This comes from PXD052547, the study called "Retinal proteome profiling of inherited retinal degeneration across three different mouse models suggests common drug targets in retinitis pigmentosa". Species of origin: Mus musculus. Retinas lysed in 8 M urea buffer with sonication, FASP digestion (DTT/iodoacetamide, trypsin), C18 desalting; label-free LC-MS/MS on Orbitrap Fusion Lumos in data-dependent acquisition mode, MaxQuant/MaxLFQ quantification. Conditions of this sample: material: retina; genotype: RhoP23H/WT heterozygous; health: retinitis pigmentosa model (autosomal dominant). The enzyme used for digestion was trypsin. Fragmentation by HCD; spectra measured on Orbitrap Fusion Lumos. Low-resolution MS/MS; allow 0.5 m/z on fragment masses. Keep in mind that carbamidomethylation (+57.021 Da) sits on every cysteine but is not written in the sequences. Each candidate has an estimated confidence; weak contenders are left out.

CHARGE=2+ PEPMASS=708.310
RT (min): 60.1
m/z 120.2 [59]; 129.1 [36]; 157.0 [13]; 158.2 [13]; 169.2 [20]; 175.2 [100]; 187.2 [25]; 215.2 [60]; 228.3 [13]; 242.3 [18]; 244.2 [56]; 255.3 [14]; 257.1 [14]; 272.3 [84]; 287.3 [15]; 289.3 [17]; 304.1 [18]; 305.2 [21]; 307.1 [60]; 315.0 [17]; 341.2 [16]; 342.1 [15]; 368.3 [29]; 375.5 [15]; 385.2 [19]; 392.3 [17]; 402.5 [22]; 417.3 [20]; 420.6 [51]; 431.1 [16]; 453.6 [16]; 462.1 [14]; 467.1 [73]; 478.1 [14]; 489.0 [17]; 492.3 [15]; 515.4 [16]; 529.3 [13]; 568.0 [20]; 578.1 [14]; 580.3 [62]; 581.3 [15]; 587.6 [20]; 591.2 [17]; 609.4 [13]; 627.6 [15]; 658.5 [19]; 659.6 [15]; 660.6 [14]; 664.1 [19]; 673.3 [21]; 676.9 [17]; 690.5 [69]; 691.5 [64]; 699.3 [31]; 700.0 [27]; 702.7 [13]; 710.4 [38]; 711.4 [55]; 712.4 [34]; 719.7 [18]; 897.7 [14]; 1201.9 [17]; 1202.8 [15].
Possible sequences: {"VDSGCWMLYER": "99%"}
PTMs: only the fixed ones | Monoisotopic mass: 1414.6010 Da | Share of listed intensity explained: 28% | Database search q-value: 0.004
Assignments:
y1 175.2
y2 304.1
y3 467.1
y4 580.3
y5 711.4
y7++ 529.3
b2 215.2
y2-NH3 287.3
b4-H2O 341.2
a2 187.2
p-H2O++ 699.3
y4 isotope 581.3